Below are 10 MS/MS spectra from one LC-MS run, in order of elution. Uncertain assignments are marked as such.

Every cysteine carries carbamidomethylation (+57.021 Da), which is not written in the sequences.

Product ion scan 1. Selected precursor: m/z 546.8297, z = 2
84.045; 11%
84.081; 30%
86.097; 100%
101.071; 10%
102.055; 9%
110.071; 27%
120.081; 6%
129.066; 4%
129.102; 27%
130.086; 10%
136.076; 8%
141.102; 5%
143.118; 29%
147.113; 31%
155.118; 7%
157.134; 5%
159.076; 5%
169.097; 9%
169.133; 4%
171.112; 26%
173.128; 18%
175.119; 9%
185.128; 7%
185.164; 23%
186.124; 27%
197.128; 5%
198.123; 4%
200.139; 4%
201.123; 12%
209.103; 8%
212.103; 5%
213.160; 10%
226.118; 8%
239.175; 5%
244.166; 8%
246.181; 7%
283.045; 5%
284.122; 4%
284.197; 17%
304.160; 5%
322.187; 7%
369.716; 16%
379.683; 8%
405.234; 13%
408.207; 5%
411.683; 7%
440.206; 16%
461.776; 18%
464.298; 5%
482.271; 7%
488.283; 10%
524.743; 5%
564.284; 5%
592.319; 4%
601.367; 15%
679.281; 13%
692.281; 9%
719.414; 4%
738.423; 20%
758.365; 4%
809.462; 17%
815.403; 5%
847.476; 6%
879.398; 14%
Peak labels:
- 147.11: y1 +K
- 246.18: y2 +V
- 488.28: y4 +NQ
- 601.37: y5 +I
- 738.42: y6 +H
- 369.72: y6 2+
- 809.46: y7 +A
- 405.23: y7 2+
- 461.78: y8 2+ +I
- 171.11: b2 +AV
- 284.20: b3 +I
- 719.41: b7
- 847.48: b8 +Q
- 129.10: y1-H2O
- 130.09: y1-NH3
- 143.12: a2
- 157.13: int. IA-CO
- 185.13: int. IA
- 185.16: int. VI-CO
- 209.10: int. AH
- 213.16: int. VI
- 322.19: int. IAH
- 84.05: immonium Q-NH3
- 84.08: immonium K-NH3
- 86.10: immonium L/I
- 101.07: immonium Q
- 110.07: immonium H
Leading candidate: AVIAHINQVK
Probability: 99%
Error: -0.3 ppm
Intensity explained: 64%
Cleavages seen: 8 of 9
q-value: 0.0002

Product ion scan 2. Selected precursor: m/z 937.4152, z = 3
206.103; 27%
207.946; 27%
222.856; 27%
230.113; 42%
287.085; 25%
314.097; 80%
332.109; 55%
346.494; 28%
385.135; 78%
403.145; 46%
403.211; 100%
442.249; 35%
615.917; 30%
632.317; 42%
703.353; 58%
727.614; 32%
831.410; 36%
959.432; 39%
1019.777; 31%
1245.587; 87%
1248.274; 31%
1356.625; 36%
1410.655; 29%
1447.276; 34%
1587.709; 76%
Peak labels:
- 403.21: y3 +PMR
- 632.32: y5 +TQ
- 703.35: y6 +A
- 831.41: y7 +Q
- 1245.59: y11
- 332.11: b3 +DDT
- 403.15: b4 +A
- 1356.63: y12-H2O
- 314.10: b3-H2O
- 385.14: b4-H2O
- 230.11: int. TQ
Leading candidate: DDTAYTQVSDKPDEPSETQATQPMR
Probability: 90%
Error: -3.9 ppm
Intensity explained: 58%
Cleavages seen: 7 of 24
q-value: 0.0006

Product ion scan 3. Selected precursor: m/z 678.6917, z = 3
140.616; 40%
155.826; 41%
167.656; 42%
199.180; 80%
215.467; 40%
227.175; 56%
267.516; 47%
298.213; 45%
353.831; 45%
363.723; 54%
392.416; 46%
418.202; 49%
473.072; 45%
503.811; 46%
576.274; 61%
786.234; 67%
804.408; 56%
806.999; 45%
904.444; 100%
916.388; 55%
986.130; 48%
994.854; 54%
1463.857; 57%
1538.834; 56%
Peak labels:
- 576.27: y5
- 804.41: y15 2+
- 904.44: y17 2+ +AE
- 227.18: b2 +LI
- 298.21: b3 +A
- 199.18: a2
Leading candidate: LIAEPVPGIRAEPDESNAR
Probability: 60%

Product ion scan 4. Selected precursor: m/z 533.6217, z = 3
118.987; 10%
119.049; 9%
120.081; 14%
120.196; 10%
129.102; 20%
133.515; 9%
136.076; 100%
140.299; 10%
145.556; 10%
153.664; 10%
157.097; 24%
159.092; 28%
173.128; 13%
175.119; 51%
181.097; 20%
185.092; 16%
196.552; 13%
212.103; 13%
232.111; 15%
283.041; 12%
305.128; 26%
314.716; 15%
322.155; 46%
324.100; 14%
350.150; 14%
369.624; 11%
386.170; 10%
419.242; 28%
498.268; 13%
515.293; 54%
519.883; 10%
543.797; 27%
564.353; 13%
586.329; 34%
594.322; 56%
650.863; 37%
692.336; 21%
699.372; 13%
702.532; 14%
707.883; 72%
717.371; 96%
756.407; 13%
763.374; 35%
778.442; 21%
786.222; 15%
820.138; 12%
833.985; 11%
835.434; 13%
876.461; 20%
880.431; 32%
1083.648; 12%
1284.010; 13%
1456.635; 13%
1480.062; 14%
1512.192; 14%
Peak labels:
- 175.12: y1 +R
- 314.72: y5 2+
- 543.80: y9 2+
- 594.32: y10 2+ +T
- 650.86: y11 2+ +L
- 707.88: y12 2+ +N
- 756.41: y13 2+ +P
- 185.09: b2 +SP
- 699.37: y12-NH3 2+
- 157.10: a2
Leading candidate: SPNLTAEEERLALR
Probability: 99%
Error: +0.6 ppm
Intensity explained: 26%
Cleavages seen: 7 of 13
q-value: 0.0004

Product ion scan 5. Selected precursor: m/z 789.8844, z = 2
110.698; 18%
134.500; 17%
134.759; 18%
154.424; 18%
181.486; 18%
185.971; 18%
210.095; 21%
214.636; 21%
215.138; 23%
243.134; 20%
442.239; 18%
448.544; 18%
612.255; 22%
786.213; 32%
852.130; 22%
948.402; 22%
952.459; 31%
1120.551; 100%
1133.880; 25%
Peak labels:
- 612.26: y4
- 952.46: y8
- 1120.55: y10 +PA
- 243.13: b2 +EL
- 215.14: a2
Leading candidate: ELSEPAGAVIYCNR
Probability: 90%
Error: +2.2 ppm
Intensity explained: 41%
Cleavages seen: 4 of 13
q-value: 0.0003

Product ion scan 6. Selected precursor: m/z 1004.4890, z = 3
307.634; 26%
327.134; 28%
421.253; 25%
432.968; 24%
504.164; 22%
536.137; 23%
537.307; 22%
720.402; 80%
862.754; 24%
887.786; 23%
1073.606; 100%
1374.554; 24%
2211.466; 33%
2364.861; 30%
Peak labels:
- 720.40: y6
- 1073.61: y9 +PQK
- 537.31: y9 2+
- 862.75: y23 3+
- 327.13: b2 +YY
Leading candidate: YYVHGIASFVSGYGCNYPQKPTVFTR
Probability: 60%

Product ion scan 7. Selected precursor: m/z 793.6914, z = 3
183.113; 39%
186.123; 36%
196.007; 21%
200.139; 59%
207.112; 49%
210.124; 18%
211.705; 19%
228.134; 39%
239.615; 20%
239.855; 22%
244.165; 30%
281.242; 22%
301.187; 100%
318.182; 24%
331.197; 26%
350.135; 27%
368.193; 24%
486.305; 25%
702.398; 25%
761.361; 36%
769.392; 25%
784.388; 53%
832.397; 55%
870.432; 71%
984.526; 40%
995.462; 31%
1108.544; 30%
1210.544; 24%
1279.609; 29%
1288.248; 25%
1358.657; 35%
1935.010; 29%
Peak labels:
- 301.19: y3 +PGK
- 486.31: y5 +GK
- 761.36: y7 +CD
- 832.40: y8 +A
- 995.46: y9 +Y
- 1108.54: y10 +L
- 1279.61: y12 +GN
- 350.14: b3 +FSD
- 186.12: y2-H2O
- 207.11: a2
- 318.18: int. FGL
Leading candidate: FSDCCFGLLGNLYACDGKPGK
Probability: 90%
Error: +1.3 ppm
Intensity explained: 40%
Cleavages seen: 8 of 20
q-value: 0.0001

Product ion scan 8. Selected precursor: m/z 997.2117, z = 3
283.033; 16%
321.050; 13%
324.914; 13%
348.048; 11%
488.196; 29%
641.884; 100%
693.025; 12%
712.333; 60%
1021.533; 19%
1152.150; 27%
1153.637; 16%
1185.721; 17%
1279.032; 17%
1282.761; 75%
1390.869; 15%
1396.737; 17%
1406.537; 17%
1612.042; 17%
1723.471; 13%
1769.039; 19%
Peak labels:
- 1185.72: y10
- 1282.76: y11 +P
- 641.88: y11 2+
- 1152.15: y21 2+
- 488.20: int. PSSTD
Leading candidate: AKPSSTDPVIPPITMGDPPIGFRDVLLR
Probability: 60%

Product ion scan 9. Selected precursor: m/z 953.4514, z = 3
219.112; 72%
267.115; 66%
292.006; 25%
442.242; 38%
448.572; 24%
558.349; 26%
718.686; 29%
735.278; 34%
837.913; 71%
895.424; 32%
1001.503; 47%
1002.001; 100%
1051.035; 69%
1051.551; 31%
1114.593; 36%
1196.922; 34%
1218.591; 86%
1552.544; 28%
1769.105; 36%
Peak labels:
- 837.91: y14 2+
- 895.42: y15 2+ +D
- 1001.50: y17 2+ +VL
- 1051.04: y18 2+ +V
- 1218.59: y21 2+ +DGY
- 267.12: a2
- 1002.00: y17 2+ isotope
Leading candidate: YMQDGYVVLDGLLSAQECDELRQR
Probability: 60%

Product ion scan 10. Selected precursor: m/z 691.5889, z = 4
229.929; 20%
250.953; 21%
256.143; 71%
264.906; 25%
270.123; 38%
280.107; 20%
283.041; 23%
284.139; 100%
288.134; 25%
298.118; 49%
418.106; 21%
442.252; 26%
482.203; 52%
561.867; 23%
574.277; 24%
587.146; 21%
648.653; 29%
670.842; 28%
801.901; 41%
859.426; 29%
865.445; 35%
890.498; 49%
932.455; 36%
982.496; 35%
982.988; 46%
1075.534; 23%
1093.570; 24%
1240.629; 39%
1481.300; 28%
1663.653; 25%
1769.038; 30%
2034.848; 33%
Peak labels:
- 865.45: y7
- 1093.57: y9 +LD
- 1240.63: y10 +F
- 801.90: y13 2+ +PQH
- 932.46: y15 2+ +FN
- 1075.53: y9-H2O
- 298.12: b2-H2O
- 288.13: a2
Leading candidate: EWTTPWVFNPQHFLDQNSNFKK
Probability: 60%

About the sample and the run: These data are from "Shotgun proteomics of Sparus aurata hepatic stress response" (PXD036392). Sample from Sparus aurata. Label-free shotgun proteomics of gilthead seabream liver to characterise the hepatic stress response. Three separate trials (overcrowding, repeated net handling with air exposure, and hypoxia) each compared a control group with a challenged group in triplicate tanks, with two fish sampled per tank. The sample: material: liver; trial: net handling; time: 45 days. The protease here was trypsin. The mass spectrometer used for acquisition was Q Exactive.